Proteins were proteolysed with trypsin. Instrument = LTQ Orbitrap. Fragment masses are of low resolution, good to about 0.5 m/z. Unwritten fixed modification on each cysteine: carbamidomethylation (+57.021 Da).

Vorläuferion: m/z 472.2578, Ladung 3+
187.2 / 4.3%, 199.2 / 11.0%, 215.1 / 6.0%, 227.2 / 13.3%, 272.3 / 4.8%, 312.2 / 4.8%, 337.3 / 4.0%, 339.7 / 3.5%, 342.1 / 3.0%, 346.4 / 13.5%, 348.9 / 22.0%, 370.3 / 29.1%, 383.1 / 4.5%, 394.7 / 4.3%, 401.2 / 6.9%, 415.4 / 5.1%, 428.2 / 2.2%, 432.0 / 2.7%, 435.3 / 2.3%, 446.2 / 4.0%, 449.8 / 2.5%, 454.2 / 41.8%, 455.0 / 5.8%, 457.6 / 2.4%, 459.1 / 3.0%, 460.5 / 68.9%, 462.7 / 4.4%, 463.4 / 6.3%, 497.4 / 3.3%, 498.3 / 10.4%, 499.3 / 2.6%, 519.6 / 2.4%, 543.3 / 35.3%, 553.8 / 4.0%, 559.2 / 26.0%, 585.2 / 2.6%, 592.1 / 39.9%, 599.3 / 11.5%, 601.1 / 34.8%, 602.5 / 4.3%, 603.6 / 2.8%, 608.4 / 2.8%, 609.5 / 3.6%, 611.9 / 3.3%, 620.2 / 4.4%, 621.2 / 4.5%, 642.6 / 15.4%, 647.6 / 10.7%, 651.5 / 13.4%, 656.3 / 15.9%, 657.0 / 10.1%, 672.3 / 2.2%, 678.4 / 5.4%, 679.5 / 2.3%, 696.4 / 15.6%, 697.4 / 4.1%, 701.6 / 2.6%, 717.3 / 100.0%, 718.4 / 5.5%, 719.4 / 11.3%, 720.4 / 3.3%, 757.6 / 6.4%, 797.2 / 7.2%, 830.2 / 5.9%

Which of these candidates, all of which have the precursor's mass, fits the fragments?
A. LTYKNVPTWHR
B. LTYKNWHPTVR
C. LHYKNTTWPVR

Answer: A

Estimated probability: 99%
Fragment matches: [(592.1, "y9-H2O²⁺"), (543.3, "b9-H2O²⁺"), (601.1, "y9²⁺"), (348.9, "y5²⁺"), (696.4, "y5"), (642.6, "y10-H2O²⁺"), (651.5, "y10²⁺"), (599.3, "y4"), (719.4, "b6"), (498.3, "y3"), (215.1, "b2"), (312.2, "y2"), (187.2, "a2"), (697.4, "y5 13C"), (720.4, "b6 13C"), (499.3, "y3 13C")]